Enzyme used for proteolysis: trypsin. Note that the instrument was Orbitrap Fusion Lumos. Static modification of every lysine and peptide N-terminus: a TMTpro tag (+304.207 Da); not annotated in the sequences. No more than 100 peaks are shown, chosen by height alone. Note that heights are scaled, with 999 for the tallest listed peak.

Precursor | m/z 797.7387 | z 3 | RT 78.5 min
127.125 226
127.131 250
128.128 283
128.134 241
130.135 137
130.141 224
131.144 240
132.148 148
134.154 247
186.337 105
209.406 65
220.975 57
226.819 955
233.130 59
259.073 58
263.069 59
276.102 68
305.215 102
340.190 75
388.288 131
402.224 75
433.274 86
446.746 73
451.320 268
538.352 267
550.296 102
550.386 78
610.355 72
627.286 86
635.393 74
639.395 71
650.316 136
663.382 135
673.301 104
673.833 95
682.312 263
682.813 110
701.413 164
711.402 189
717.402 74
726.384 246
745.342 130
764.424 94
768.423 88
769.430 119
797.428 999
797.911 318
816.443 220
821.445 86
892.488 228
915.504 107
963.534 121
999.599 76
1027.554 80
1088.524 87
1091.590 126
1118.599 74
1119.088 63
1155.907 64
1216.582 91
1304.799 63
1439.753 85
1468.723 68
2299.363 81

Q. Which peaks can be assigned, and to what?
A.
128.128,tag reporter
451.320,y1
538.352,y2
127.131,tag reporter
134.154,tag reporter
128.134,tag reporter
131.144,tag reporter
127.125,tag reporter
130.141,tag reporter
816.443,y4
711.402,b4
701.413,y3
132.148,tag reporter
130.135,tag reporter
915.504,y5
305.215,cleaved tag
1216.582,b8
1088.524,b7
610.355,b3

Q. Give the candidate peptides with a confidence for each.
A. FSATFDDQM[Oxidation]LVDYSK (0.99)

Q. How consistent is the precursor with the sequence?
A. Theoretical m/z = 797.7393, thus error = -0.8 ppm.